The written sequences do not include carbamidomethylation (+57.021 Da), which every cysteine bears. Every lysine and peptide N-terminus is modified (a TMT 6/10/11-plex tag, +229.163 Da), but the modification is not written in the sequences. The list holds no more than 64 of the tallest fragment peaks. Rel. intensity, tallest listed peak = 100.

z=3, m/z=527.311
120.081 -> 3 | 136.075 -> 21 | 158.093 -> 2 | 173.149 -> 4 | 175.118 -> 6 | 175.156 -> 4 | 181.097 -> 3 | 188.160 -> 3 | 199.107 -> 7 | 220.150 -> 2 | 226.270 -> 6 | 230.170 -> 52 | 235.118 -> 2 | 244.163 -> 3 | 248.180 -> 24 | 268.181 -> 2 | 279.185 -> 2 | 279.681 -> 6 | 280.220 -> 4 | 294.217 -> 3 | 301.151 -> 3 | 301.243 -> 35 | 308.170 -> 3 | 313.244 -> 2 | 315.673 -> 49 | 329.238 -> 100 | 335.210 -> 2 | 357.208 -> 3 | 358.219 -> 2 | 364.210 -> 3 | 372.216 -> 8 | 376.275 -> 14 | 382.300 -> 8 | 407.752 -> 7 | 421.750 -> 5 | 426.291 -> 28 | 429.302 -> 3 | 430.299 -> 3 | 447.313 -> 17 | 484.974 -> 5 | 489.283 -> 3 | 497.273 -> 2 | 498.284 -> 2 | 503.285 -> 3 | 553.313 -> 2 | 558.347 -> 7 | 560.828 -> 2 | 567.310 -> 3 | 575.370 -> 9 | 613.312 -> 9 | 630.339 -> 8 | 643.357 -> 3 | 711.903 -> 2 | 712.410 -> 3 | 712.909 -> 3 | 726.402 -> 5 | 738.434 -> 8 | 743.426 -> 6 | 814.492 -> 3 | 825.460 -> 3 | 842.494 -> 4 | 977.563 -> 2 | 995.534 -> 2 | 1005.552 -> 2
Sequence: REDLVYQAK (firm)
Elemental formula: C65[13C]8H120N16[15N]2O20
Bonds covered: 6 of 8
Species: Homo sapiens
Peptide ends: one end was not made by the enzyme
Order taken from the database: R1-D3
Fragment ions: 230.170: tag ion, 315.673: b3^2, 136.075: imm. Y, 447.313: y2, 376.275: y1, 613.312: b3-NH3, 575.370: y3, 372.216: b4^2, 738.434: y4, 630.339: b3, 558.347: y3-NH3, 743.426: b4, 421.750: b5^2, 726.402: b4-NH3, 842.494: b5, 814.492: a5, 503.285: b6^2, 429.302: y2-H2O, 825.460: b5-NH3, 567.310: b7^2, 977.563: a6, 1005.552: b6, 498.284: b2-NH3

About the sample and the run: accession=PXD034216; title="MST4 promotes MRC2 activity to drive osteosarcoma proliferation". Organism(s): Homo sapiens. The protein sample was treated with trypsin for digestion. Instrument: Orbitrap Fusion; fragmentation: HCD.